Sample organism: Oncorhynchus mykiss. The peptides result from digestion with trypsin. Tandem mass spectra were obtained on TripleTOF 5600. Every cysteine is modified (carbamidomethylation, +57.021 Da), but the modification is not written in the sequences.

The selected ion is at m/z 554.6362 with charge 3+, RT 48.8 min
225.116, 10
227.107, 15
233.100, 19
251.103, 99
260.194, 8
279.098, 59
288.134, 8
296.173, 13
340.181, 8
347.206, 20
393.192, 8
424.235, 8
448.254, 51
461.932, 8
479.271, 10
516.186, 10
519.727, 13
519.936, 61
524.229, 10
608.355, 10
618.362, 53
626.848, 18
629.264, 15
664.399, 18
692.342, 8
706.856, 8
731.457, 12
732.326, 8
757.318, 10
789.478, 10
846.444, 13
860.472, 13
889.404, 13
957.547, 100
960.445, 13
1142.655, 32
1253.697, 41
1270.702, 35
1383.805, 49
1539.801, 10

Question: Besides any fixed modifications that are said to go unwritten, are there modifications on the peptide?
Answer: Negative.

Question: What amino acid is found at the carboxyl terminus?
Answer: That is arginine (R).

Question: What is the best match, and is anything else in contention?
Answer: {"DYLQGKPELGLTATR": "confident, 99%"}

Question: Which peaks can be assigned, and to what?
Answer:
- y9, 957.55
- a2, 251.10
- b2, 279.10
- y6, 618.36
- y4, 448.25
- y13, 1383.81
- y12-17, 1253.70
- y12, 1270.70
- y11, 1142.66
- y3, 347.21
- y12-18^2, 626.85
- y8, 860.47
- y9^2, 479.27
- b7-17^2, 393.19

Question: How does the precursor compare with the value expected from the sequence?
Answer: The m/z should be 554.6334 in theory, so the error is +5.0 ppm.

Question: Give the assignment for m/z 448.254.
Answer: Peak at m/z 448.254, assigned y4: the last 4 residues (TATR), charge 1+.

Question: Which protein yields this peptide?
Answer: Amine oxidase (aoc1, A0A8C7QUT4), residues 47 to 61.